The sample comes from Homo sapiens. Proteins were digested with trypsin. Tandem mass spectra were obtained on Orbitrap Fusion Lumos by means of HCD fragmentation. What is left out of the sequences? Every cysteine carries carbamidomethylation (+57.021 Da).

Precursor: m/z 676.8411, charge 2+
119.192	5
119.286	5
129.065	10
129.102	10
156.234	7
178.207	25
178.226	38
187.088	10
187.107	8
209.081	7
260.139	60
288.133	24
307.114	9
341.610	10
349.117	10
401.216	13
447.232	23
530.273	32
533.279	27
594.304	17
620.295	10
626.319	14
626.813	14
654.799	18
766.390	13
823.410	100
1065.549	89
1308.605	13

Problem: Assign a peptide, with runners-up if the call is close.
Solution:
1. TWK[GG]GTAFGGWK: 99%

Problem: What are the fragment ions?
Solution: y1-H2O+ = 129.102, a2+ = 260.139, b2+ = 288.133, internal-K[GG]GT = 401.216, y4+ = 447.232, b3+ = 530.273, y9++ = 533.279, y5+ = 594.304, y10++ = 626.319, y7+ = 766.390, y8+ = 823.410, y9+ = 1065.549

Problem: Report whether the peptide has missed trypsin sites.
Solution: None present.